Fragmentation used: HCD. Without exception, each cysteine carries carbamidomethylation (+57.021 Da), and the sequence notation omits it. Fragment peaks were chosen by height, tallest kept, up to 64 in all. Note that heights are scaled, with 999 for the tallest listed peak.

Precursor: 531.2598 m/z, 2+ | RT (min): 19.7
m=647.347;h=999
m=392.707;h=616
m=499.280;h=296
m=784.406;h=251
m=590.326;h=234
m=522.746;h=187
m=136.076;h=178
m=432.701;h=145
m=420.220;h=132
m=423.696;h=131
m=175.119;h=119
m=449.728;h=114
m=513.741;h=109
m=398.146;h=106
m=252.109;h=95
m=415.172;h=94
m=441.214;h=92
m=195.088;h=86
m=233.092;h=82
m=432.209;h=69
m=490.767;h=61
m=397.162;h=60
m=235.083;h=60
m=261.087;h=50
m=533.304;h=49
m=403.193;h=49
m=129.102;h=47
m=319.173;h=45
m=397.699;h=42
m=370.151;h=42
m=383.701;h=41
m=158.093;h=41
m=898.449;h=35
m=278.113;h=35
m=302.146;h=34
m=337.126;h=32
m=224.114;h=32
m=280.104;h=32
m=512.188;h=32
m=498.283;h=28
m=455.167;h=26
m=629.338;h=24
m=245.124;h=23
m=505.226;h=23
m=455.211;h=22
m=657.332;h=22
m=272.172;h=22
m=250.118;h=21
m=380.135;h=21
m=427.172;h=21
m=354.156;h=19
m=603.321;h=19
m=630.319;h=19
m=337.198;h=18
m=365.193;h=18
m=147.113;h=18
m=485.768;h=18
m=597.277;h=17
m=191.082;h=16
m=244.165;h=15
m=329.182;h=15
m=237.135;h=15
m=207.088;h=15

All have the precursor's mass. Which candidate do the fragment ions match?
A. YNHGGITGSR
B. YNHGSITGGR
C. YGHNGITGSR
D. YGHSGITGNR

YNHGGITGSR, labeled A. Compare the matched b and y ions: 12 for A, 9 for B, 7 for C and 3 for D.

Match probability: 99%
Fragment assignments: y1 175.12 | y3 319.17 | y4 420.22 | y5 533.30 | y6 590.33 | y7 647.35 | y8 784.41 | y8^2 392.71 | y9 898.45 | y9^2 449.73 | b2 278.11 | b3 415.17 | y1-17 158.09 | y2-17 245.12 | y3-17 302.15 | y4-17 403.19 | y7-18 629.34 | y7-17 630.32 | y8-18^2 383.70 | y9-17^2 441.21 | b2-17 261.09 | b3-18 397.16 | b3-17 398.15 | b4-17 455.17 | b5-17 512.19 | a2 250.12 | parent-17^2 522.75 | internal HG 195.09 | internal NH-28 224.11 | internal NH 252.11 | internal GGIT 329.18 | internal HGGI 365.19 | imm(Y) 136.08